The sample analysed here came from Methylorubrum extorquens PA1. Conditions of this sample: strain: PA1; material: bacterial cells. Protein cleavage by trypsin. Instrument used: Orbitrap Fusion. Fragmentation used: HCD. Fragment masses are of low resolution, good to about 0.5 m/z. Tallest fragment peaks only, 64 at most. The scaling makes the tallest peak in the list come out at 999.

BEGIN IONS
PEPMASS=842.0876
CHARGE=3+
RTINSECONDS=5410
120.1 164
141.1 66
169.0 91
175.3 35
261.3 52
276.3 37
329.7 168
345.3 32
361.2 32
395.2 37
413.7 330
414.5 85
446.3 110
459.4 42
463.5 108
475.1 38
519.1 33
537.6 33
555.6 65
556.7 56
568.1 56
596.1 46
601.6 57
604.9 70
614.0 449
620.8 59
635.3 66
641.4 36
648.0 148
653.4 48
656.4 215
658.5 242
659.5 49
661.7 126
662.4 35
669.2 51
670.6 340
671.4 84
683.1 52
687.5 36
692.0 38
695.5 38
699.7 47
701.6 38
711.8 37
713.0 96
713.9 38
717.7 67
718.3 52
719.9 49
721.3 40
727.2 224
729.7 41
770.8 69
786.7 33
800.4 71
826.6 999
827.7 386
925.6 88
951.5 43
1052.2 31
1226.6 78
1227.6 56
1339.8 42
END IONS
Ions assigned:
y(1): 175.3
y(3): 345.3
y(4): 446.3
y(6): 658.5
y(6)^2: 329.7
y(8): 826.6
y(8)^2: 413.7
y(9): 925.6
y(9)^2: 463.5
b(3): 276.3
b(11): 1226.6
b(11)^2: 614.0
b(12)^2: 670.6
b(13)^2: 727.2
b(14)^2: 800.4
b(11)-18^2: 604.9
b(12)-18^2 or b(12)-17^2: 661.7
F immonium: 120.1
y(6) isotope: 659.5
y(8) isotope: 827.7
b(11) isotope: 1227.6
Assignment: AGFFSTRNDDDILFVPAPDTIGR (confident)
Calculated mass: 2523.2394 Da
Cleavages seen: 10 of 22
Measured neutral mass: 2523.241 Da